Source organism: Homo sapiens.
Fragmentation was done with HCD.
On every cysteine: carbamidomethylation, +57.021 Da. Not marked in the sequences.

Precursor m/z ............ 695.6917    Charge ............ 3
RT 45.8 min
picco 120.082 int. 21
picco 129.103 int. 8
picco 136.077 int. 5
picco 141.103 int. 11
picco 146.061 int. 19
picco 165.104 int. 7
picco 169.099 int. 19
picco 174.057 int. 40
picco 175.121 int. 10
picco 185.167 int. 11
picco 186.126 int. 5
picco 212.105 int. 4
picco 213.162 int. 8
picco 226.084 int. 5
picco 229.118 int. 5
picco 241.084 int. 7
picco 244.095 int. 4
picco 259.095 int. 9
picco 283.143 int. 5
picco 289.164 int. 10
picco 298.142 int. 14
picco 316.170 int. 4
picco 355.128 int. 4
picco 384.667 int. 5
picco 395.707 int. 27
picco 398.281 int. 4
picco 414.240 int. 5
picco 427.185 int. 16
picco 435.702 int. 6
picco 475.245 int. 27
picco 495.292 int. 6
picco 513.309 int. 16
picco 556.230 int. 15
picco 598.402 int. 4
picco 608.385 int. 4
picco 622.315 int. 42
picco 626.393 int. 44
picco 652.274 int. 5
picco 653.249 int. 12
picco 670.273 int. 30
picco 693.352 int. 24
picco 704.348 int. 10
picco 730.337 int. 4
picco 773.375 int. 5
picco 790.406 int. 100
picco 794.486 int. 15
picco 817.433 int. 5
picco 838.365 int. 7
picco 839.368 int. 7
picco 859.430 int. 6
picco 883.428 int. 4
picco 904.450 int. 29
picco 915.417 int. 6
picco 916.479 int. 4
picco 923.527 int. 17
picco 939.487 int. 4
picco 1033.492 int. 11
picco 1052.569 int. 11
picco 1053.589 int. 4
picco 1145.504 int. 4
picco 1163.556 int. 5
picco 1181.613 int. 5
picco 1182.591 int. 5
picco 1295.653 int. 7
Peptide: [+43.0058]-LSLGVIPAEEENPAFWNR
Chance of being right: 99%
Modified residues: carbamylation on the N-terminus; Error: +9.9 ppm; Protein match: Intestinal-type alkaline phosphatase (ALPI, P09923); Location: 16-33; Protein's organism: Homo sapiens; Observed mass: 2084.053 Da
Peak annotations: 790.406 is y6+, 626.393 is b6+, 622.315 is y4+, 670.273 is internal PAEEEN, 904.450 is y7+, 395.707 is y6++, 475.245 is y3+, 693.352 is y5+, 120.082 is immonium F, 169.099 is internal PA, 923.527 is b9+, 513.309 is b5+, 427.185 is internal PAEE, 556.230 is internal PAEEE, 794.486 is b8+, 298.142 is internal PAE, 1033.492 is y8+, 1052.569 is b10+, 141.103 is internal PA-CO, 185.167 is internal VI-CO, 289.164 is y2+, 175.121 is y1+, 259.095 is internal EE, 129.103 is a1+, 213.162 is internal VI, 241.084 is internal EE-H2O, 1295.653 is b12+, 495.292 is b5-H2O+, 773.375 is y6-NH3+, 414.240 is b4+, 283.143 is internal NPA, 1181.613 is b11+, 226.084 is internal EN-H2O, 316.170 is internal PAF, 244.095 is internal EN, 212.105 is internal NP, 730.337 is y12++, 1145.504 is y9-NH3+, 608.385 is b6-H2O+